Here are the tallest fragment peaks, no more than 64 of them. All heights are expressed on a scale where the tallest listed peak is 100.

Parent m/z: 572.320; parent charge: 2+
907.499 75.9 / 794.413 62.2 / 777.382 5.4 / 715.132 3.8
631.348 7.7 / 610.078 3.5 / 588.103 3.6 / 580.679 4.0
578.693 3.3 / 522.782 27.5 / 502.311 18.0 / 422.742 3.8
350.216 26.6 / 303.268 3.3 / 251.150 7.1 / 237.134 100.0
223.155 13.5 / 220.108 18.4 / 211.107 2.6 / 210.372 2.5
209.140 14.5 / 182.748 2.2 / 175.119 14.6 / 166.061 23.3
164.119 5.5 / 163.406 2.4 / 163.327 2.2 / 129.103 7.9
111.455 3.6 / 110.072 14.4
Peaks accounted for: 175.119 y1 +R, 502.311 y4 +AQK, 631.348 y5 +E, 794.413 y6 +Y, 907.499 y7 +I, 522.782 y8^2 +H, 237.134 b2 +VH, 350.216 b3 +I, 777.382 y6-NH3, 209.140 a2, 223.155 int. HI-CO, 251.150 int. HI, 110.072 Imm-H
Top hit: VHIYEAQKR
Assignment confidence: probable, 90%
PTMs: none
Chemical formula: C51H82N16O14
Calculated monoisotopic mass: 1142.6196 Da
Backbone bonds with an ion: 6 of 8
Protein: Protein N-lysine methyltransferase METTL21A (METTL21A, Q8WXB1)
Location: 204-212
Taxon: Homo sapiens
Observed mass: 1142.625 Da

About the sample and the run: The sample comes from Homo sapiens. The method of fragmentation was HCD.